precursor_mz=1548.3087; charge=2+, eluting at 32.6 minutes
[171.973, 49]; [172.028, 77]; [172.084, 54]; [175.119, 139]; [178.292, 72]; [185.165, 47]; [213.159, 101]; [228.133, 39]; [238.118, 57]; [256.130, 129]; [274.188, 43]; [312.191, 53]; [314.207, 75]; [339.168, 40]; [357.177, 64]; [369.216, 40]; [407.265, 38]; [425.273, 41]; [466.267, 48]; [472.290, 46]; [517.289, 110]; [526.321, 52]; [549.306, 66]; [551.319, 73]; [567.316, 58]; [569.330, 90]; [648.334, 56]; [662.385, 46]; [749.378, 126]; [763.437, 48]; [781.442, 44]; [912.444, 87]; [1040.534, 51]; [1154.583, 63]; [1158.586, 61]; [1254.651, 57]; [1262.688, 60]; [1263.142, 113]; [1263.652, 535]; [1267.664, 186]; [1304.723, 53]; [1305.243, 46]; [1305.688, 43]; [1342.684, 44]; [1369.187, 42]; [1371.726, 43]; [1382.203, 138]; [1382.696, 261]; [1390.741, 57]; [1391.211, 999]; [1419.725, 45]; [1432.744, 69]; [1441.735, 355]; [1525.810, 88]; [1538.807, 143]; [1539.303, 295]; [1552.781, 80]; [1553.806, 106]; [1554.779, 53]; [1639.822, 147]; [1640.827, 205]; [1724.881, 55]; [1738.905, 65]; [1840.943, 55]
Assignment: AIVLETSESDVKVLYADYGNIETLPLSR
Posterior probability: 60%
Lower-ranked matches: another sequence or form - 40%
Observed mass: 3094.603 Da
Assigned peaks: 1539.30: prec-H2O^2+, 175.12: y1, 1262.69: y11, 1254.65: b12-H2O, 1724.88: y15, 526.32: b5, 472.29: y4, 1371.73: b13

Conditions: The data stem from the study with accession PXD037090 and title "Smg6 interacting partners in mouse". The sample analysed here came from Mus musculus. Conditions of this sample: material: chromatoid body from testis; genotype: control (Smg6 floxed, Ngn3-Cre negative); extract: DDX4 immunoprecipitation (chromatoid body isolation). Cleaved with trypsin. Instrument and fragmentation method: LTQ Orbitrap Elite, HCD.